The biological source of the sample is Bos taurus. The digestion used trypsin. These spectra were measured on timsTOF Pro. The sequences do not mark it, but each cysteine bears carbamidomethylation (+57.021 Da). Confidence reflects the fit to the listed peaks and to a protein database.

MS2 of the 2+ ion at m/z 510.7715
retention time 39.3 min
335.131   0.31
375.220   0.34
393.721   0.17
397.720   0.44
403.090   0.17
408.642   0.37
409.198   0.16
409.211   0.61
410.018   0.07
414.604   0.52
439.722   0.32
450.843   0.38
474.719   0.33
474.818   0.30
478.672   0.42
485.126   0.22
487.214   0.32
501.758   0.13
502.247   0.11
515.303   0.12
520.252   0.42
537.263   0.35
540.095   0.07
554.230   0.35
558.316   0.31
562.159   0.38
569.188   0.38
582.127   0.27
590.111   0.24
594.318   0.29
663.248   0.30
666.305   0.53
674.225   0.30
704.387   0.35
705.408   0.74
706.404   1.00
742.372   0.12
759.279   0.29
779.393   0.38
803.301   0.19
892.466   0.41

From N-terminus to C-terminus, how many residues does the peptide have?
It contains 8 residues.

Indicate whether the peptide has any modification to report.
No.

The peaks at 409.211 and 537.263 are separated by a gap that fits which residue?
The difference is 128.052, which corresponds to glutamine (Q), residue mass 128.059.

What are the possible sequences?
QLLEQFDK
Confidence in the match: near certain, 99%

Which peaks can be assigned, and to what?
409.211 y3
501.758 prec-H2O++
502.247 prec-NH3++
537.263 y4
594.318 b5-H2O
666.305 y5
742.372 b6-NH3
779.393 y6
892.466 y7

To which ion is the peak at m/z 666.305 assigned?
The annotation at m/z 666.305 is y5, which stands for the last 5 residues (EQFDK), charge 1+.